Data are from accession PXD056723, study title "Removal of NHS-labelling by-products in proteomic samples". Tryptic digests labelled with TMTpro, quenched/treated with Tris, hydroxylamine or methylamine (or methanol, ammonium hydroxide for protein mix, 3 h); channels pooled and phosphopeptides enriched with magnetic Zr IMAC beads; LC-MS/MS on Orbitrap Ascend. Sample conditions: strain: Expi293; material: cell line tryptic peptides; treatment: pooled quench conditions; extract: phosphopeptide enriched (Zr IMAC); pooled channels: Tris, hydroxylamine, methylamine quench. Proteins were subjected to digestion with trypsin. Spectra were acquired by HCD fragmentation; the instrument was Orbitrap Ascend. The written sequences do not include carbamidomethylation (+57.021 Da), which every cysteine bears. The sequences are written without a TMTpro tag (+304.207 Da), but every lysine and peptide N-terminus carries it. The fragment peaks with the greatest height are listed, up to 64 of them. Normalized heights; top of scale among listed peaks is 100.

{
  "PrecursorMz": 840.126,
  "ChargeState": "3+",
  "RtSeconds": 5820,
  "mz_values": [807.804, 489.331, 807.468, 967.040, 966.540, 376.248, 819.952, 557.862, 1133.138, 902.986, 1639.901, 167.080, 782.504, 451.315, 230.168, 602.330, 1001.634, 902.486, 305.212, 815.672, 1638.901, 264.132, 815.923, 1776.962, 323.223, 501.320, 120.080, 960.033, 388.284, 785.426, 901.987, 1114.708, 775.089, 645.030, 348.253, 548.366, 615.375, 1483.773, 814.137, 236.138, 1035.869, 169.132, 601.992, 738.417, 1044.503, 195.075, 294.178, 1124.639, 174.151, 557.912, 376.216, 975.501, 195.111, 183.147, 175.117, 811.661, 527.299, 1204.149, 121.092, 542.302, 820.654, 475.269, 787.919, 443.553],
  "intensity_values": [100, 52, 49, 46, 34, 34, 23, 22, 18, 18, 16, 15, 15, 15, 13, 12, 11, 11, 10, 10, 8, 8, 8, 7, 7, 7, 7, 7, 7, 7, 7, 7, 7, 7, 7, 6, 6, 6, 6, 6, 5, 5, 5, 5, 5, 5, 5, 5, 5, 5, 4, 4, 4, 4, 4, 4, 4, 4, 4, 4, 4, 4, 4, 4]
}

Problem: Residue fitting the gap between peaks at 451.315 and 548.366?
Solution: A residue mass of 97.053, that of proline (P), matches the observed gap of 97.051.

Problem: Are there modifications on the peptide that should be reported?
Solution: Yes. Modification entry: phosphorylation on S7.

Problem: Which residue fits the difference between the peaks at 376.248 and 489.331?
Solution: It works out to 113.083, which fits leucine or isoleucine (L/I) (residue mass 113.084).

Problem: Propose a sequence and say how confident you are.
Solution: ALPPVPS(+79.97)QDDIPLSRPK [99%]

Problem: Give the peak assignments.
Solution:
m/z 807.804: precursor-H3PO4³⁺+i
m/z 489.331: b2
m/z 807.468: precursor-H3PO4³⁺
m/z 967.040: y15-H3PO4²⁺+i
m/z 966.540: y15-H3PO4²⁺
m/z 376.248: b1
m/z 819.952: y12-H3PO4²⁺
m/z 557.862: y7²⁺
m/z 1639.901: y12-H3PO4+i
m/z 782.504: b5
m/z 451.315: y1
m/z 1001.634: y6
m/z 305.212: cleaved tag
m/z 1638.901: y12-H3PO4
m/z 501.320: y6²⁺
m/z 1114.708: y7
m/z 348.253: a1
m/z 548.366: y2
m/z 615.375: y8²⁺
m/z 294.178: internal-PPV

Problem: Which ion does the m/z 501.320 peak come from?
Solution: m/z 501.320 is y6²⁺: the last 6 residues (PLSRPK), charge 2+.